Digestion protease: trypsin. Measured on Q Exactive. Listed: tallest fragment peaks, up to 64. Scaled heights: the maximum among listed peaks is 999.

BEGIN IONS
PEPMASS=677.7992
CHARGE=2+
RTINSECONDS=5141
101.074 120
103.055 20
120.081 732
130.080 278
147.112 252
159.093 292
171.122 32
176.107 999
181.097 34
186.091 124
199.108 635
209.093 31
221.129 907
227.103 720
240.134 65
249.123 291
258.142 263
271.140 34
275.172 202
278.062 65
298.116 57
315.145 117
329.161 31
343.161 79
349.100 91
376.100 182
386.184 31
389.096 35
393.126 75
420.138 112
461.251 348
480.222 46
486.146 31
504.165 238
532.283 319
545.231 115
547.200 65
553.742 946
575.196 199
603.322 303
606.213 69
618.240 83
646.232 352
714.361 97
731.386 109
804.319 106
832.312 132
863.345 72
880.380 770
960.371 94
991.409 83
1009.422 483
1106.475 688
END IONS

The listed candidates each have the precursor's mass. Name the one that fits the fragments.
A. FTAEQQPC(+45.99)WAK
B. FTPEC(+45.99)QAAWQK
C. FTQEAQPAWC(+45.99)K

B
b and y ions matched in the spectrum: 4 for A, 11 for B and 4 for C.

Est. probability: 0.99
Labelled peaks: 120.08 is imm(F); 147.11 is y1+; 159.09 is imm(W); 181.10 is int(TP-H2O); 199.11 is int(TP); 209.09 is int(PE-H2O); 221.13 is a2+; 227.10 is int(PE); 249.12 is b2+; 258.14 is y2-NH3+; 271.14 is int(QAA); 275.17 is y2+; 278.06 is int(C(+45.99)Q); 315.15 is int(WQ); 329.16 is int(AAW); 349.10 is int(C(+45.99)QA); 376.10 is int(PEC(+45.99)); 386.18 is int(AWQ); 420.14 is int(C(+45.99)QAA); 461.25 is y3+; 532.28 is y4+; 545.23 is y9-NH3++; 553.74 is y9++; 575.20 is int(PEC(+45.99)QA); 603.32 is y5+; 646.23 is int(PEC(+45.99)QAA); 714.36 is y6-NH3+; 731.39 is y6+; 863.35 is y7-NH3+; 880.38 is y7+; 991.41 is y8-H2O+; 1009.42 is y8+; 1106.48 is y9+